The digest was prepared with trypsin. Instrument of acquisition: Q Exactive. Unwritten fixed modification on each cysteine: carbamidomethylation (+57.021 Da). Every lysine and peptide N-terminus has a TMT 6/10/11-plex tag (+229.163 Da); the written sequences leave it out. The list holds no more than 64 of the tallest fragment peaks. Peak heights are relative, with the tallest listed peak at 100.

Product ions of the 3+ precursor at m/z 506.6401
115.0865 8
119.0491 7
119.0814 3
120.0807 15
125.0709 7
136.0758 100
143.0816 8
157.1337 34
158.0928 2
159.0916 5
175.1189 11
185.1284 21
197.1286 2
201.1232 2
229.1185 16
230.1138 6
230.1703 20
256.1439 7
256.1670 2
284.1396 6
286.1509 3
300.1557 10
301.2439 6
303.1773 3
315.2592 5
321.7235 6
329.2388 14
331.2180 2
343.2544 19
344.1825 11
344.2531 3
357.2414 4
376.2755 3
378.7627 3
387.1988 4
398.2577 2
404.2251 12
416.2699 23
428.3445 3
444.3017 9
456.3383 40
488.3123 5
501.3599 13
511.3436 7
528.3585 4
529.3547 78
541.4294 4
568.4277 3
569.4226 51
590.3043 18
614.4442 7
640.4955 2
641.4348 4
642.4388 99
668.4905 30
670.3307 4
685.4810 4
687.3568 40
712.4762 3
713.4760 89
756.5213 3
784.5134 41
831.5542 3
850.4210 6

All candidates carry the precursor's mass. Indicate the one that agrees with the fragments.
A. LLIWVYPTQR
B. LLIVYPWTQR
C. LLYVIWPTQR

The answer is B, LLIVYPWTQR. For the b and y ions, the match counts are 6 for A, 12 for B and 8 for C.

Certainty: very high
Annotated peaks:
136.08: Y immonium
158.09: y1-NH3
159.09: W immonium
175.12: y1
230.17: tag ion
286.15: y2-NH3
303.18: y2
315.26: a1
343.25: b1
344.18: y5²⁺
387.20: y3-NH3
404.23: y3
428.34: a2
456.34: b2
541.43: a3
569.42: b3
590.30: y4
640.50: a4
668.49: b4
670.33: y5-NH3
687.36: y5
831.55: b5
850.42: y6